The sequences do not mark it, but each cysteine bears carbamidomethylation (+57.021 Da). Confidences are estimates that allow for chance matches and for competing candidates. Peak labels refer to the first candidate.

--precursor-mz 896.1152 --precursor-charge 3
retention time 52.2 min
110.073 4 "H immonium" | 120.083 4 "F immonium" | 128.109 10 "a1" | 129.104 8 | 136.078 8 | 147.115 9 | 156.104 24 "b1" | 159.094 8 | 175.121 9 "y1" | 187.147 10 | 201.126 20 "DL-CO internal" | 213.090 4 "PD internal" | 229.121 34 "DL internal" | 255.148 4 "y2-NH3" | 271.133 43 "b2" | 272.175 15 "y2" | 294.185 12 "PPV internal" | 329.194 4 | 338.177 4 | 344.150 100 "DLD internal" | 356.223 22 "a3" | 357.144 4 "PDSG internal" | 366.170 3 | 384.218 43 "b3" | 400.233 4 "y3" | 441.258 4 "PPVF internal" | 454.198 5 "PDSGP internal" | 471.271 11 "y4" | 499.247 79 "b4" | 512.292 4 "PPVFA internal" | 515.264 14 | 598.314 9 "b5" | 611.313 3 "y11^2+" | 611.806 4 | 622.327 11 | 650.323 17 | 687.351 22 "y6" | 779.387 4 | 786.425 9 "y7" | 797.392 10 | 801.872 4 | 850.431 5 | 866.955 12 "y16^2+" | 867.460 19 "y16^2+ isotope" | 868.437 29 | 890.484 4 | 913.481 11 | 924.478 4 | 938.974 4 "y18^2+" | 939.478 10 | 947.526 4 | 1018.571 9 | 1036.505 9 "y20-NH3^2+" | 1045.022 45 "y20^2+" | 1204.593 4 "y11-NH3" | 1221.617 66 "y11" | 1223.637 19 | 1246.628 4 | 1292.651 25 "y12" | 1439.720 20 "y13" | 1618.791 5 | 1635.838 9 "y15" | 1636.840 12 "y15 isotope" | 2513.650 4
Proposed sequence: (ac)-LDLDVPDSGPPVFAPSNHVSEAQPR (confidence 99%)
Mass error: +7.6 ppm; Species: Homo sapiens; Order not fixed by the main ion series: P6-D7, S8-G9, P11-V12, P15-H18, S20-E21

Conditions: Sample organism: Homo sapiens. Protease used: trypsin. Peptide fragmentation: HCD.